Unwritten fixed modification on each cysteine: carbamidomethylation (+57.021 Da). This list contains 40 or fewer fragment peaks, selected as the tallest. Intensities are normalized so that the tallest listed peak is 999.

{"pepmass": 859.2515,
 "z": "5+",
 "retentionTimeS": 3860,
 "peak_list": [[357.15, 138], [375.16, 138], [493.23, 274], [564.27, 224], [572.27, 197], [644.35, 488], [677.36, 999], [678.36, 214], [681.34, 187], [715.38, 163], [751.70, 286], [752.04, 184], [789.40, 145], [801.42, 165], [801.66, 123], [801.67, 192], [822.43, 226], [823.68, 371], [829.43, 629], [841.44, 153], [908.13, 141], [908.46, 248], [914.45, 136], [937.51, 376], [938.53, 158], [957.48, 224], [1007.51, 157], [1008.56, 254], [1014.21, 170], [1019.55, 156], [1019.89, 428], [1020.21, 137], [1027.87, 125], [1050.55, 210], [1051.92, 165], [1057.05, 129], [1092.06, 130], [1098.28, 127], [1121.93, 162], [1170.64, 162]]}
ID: LRECELIHGRWAMLFVLGALVGEAVTGVAWQNAGLVEAR
Match probability: 0.90
Modified residues: only the fixed ones
Monoisotopic mass: 4291.2511 Da
Precursor error: -7.0 ppm
Intensity explained: 31%
Cleavages seen: 11 of 38
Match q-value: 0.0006
Protein: Chloroplast light-harvesting protein CP29 Lhcb4 (A4QPH7)
Position in protein: 119-157
Neutral mass: 4291.221 Da
Order taken from the database: L1-L6, H8-G18, L20-A24, V25-A29, G34-V36, E37-R39
Annotation: 375.16 = y3 | 644.35 = y6 | 715.38 = y7 | 829.43 = y8 | 957.48 = y9 | 572.27 = y10^2 | 801.42 = b6 | 914.45 = b7 | 1092.06 = b18^2 | 752.04 = b19^3 | 908.46 = b24^3 | 357.15 = y3-H2O

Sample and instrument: Material from Euglena gracilis was analysed. Recorded for this sample: strain: NIES-48; material: cells; treatment: aerobic; medium: nitrogen-free modified Cramer-Myers medium pH 3.5; extract: K-epsilon-GG ubiquitin remnant peptide enrichment; method: timsTOF HT, 60 min gradient, DDA. The sample was digested using trypsin. MS2 resolution: low (0.5 m/z tolerance).